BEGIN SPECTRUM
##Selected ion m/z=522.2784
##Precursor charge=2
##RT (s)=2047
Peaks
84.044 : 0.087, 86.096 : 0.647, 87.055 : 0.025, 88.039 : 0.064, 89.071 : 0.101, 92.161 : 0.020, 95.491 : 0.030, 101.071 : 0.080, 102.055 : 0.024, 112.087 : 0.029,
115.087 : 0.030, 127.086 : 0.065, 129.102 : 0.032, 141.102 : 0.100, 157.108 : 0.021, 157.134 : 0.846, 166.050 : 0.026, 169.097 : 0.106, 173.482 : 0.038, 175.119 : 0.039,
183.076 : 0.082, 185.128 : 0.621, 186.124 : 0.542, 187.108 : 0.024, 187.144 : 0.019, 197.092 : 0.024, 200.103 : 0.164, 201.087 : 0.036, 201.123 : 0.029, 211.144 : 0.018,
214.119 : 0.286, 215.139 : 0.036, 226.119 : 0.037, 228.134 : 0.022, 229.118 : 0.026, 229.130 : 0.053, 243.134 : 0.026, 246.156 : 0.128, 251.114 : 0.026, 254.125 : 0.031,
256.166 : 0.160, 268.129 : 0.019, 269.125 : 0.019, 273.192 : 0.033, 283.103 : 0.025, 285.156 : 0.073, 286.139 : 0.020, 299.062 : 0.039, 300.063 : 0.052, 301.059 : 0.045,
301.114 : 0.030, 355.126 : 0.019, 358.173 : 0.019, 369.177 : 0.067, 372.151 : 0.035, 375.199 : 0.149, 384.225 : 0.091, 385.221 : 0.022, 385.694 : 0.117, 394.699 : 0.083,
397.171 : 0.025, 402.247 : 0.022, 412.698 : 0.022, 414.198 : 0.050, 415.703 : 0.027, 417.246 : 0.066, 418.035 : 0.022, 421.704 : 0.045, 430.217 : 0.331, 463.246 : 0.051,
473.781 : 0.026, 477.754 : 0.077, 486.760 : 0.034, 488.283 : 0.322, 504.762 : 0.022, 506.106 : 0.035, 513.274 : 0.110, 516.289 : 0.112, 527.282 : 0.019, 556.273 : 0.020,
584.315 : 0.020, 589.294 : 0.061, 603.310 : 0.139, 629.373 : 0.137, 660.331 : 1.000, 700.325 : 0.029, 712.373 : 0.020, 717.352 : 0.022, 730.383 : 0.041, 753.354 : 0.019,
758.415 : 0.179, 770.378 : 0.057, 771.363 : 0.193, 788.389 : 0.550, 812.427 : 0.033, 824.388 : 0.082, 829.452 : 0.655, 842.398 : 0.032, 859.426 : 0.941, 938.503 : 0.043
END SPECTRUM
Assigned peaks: 246.156 [y2+], 375.199 [y3+], 488.283 [y4+], 603.310 [y5+], 660.331 [y6+], 788.389 [y7+], 394.699 [y7++], 859.426 [y8+], 430.217 [y8++], 486.760 [y9++], 185.128 [b2+], 256.166 [b3+], 384.225 [b4+], 556.273 [b6+], 477.754 [b9++], 229.130 [y2-NH3+], 358.173 [y3-NH3+], 770.378 [y7-H2O+], 771.363 [y7-NH3+], 385.694 [y7-H2O++], 842.398 [y8-NH3+], 421.704 [y8-NH3++], 157.134 [a2+], 513.274 [precursor-H2O++], 200.103 [int(AQ)], 201.123 [int(DI-CO)], 215.139 [int(IE-CO)], 229.118 [int(DI)], 243.134 [int(IE)], 286.139 [int(GDI)], 301.114 [int(QGD)], 372.151 [int(AQGD)], 84.044 [immonium E-H2O], 86.096 [immonium L/I], 88.039 [immonium D], 101.071 [immonium Q], 102.055 [immonium E], 112.087 [immonium R-NH3]
Top hit: ALAQGDIERA [very high, 99%]
Molecular formula: C43H74N14O16 | Precursor mass error: +1.5 ppm | Backbone bonds with an ion: 9 of 9 | From protein: Tetratricopeptide repeat protein 21B (TTC21B, Q7Z4L5) | Residues: 664-673 | Species: Homo sapiens | Neutral mass: 1042.542 Da
Looks chimeric with: NVAEINRQV, 2+, precursor 521.79. Ions: 214.119 [b2+], 285.156 [b3+], 402.247 [y3+], 414.198 [b4+], 516.289 [y4+], 527.282 [b5+], 629.373 [y5+], 758.415 [y6+], 829.452 [y7+]

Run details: Sample origin: Homo sapiens. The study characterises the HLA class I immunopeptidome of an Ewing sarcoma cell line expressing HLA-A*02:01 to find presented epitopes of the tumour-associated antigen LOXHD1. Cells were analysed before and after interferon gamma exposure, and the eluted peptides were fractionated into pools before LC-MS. Experimental condition: run type: fraction series; strain: SK-N-MC expressing HLA-A*02:01; material: cells; health: Ewing sarcoma; treatment: interferon gamma; dose: 100 IU/mL; time: 24 h; extract: HLA class I peptides (bb7.2 immunoprecipitation); fraction: 1. Peptides analyzed as is, no protease digest. Acquisition: HCD on Orbitrap Fusion.